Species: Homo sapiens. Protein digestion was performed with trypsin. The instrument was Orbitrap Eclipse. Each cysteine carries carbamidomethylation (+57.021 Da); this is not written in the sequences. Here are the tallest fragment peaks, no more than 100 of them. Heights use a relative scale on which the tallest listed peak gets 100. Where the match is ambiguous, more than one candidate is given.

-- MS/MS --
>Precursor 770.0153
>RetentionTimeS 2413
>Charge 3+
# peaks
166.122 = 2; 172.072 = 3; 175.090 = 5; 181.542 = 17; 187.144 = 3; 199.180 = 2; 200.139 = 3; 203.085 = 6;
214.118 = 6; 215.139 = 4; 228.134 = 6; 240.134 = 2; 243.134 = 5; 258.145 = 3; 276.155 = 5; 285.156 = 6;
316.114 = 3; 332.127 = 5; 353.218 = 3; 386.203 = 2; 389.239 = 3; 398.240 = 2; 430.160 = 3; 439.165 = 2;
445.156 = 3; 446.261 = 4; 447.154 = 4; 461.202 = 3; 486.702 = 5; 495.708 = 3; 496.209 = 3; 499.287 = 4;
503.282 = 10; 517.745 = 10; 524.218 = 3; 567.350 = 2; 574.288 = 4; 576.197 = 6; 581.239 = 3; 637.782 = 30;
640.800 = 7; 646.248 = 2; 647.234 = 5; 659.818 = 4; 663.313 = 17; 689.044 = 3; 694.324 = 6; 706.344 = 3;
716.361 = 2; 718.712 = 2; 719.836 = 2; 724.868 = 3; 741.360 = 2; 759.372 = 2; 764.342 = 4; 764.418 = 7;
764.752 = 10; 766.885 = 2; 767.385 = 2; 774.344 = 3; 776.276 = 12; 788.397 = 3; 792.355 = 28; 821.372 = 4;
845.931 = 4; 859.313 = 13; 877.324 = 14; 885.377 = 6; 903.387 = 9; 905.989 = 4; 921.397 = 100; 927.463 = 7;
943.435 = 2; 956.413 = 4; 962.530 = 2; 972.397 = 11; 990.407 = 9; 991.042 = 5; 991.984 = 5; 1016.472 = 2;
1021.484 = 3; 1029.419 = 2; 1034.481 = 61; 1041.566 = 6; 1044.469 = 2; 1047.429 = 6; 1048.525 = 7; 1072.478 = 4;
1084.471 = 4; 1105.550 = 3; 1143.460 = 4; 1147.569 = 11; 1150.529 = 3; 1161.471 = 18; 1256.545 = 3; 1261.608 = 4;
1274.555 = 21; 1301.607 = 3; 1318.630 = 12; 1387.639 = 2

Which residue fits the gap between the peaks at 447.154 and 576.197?
Spacing 129.043 -> glutamate (E), residue mass 129.043.

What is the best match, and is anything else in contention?
MAEDEAETIGNLIEECGGLEK
Confidence: 0.99

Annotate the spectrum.
276.155 y2, 389.239 y3, 446.261 y4, 503.282 y5, 663.313 y6, 792.355 y7, 921.397 y8, 461.202 y8++, 1034.481 y9, 517.745 y9++, 1147.569 y10, 574.288 y10++, 1261.608 y11, 1318.630 y12, 659.818 y12++, 716.361 y13++, 766.885 y14++, 203.085 b2, 332.127 b3, 447.154 b4, 576.197 b5, 647.234 b6, 776.276 b7, 877.324 b8, 990.407 b9, 1047.429 b10, 1161.471 b11, 1274.555 b12, 1387.639 b13, 258.145 y2-H2O, 774.344 y7-H2O, 903.387 y8-H2O, 1016.472 y9-H2O, 1301.607 y12-NH3, 1044.469 y19-H2O++, 859.313 b8-H2O, 972.397 b9-H2O, 1029.419 b10-H2O, 1143.460 b11-H2O, 1256.545 b12-H2O, 175.090 a2, 764.342 precursor-NH3+++, 172.072 int. GN, 187.144 int. TI-CO, 200.139 int. NL-CO, 215.139 int. TI, 228.134 int. NL, 243.134 int. IE, 285.156 int. IGN, 316.114 int. AED, 386.203 int. TIGN, 398.240 int. IGNL, 445.156 int. AEDE, 767.385 y14++ iso1